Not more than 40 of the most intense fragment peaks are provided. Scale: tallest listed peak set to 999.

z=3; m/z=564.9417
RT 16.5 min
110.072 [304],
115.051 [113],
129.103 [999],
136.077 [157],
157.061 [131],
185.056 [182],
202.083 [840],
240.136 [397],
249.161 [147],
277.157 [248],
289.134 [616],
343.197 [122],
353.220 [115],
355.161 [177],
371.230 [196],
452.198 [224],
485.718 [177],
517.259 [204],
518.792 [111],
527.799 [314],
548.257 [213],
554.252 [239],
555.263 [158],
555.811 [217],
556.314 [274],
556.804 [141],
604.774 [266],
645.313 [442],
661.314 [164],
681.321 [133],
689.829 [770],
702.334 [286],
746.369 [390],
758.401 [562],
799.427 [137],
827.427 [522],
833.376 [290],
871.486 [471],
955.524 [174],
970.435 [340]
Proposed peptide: SNLGLTHHMFGRDHA
Estimated confidence: almost certain
PTMs: none
Precursor mass error: +4.8 ppm
Bonds covered: 9 of 14
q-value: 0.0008
Observed mass: 1691.803 Da
Cleavage: one end was not made by the enzyme
Residues whose order the peaks leave open: S1-N2, G11-A15
What each peak is:
110.072	Imm-H
185.056	b(2)-NH3+
202.083	b(2)+
355.161	b(4)-NH3+
485.718	y(8)++
554.252	y(9)++
555.263	y(5)+
604.774	y(10)++
661.314	y(11)++
681.321	y(12)-NH3++
689.829	y(12)++
702.334	y(6)+
746.369	y(13)++
833.376	y(7)+
970.435	y(8)+

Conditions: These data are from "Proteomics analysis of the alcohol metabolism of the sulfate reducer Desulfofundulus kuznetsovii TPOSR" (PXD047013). Sample origin: Desulfofundulus sp. TPOSR. The sample: strain: TPOSR (DSM 110707); genome: GCF_011393055.1; material: cells; treatment: lactate (20 mM) as electron donor; time: mid-exponential phase. For digestion, trypsin was used. Instrument: Orbitrap Exploris 480, HCD.